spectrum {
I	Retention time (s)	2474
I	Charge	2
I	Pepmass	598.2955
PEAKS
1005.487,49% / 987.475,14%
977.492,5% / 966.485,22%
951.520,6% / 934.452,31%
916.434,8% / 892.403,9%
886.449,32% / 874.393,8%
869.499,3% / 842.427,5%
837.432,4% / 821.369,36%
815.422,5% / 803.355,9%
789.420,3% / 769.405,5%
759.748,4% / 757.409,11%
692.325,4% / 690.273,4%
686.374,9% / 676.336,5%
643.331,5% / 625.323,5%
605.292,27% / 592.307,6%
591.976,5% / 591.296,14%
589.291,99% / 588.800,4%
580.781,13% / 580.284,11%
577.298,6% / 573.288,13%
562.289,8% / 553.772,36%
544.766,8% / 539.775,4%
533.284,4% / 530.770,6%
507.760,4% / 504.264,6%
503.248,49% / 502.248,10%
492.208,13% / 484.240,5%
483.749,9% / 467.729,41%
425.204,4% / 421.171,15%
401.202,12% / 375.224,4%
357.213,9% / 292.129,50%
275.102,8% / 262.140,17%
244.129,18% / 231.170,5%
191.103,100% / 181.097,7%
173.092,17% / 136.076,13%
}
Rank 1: YQEALSELATA
Estimated probability: 99%
Lower-ranked matches: -
Modifications: none
Chemical formula: C52H82N12O20
Calculated mass: 1194.5768 Da
Error: -0.3 ppm
Share of listed intensity explained: 66%
Measured neutral mass: 1194.576 Da
Order taken from the database: Y1-Q2, T10-A11
Assigned peaks:
m/z 136.08: Imm-Y
m/z 173.09: y2-H2O+
m/z 191.10: y2+
m/z 244.13: y3-H2O+
m/z 262.14: y3+
m/z 275.10: b2-NH3+
m/z 292.13: b2+
m/z 357.21: y4-H2O+
m/z 375.22: y4+
m/z 401.20: int. EALS
m/z 421.17: b3+
m/z 492.21: b4+
m/z 504.26: y5+
m/z 573.29: y6-H2O+
m/z 577.30: a5+
m/z 589.29: prec-H2O++
m/z 591.30: y6+
m/z 605.29: b5+
m/z 686.37: y7-H2O+
m/z 692.33: b6+
m/z 757.41: y8-H2O+
m/z 803.36: b7-H2O+
m/z 821.37: b7+
m/z 886.45: y9-H2O+
m/z 916.43: b8-H2O+
m/z 934.45: b8+
m/z 977.49: a9+
m/z 987.48: b9-H2O+
m/z 1005.49: b9+

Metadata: Conditions of this sample: run type: standard. Fragmentation type: HCD. Origin: chemical peptide synthesis.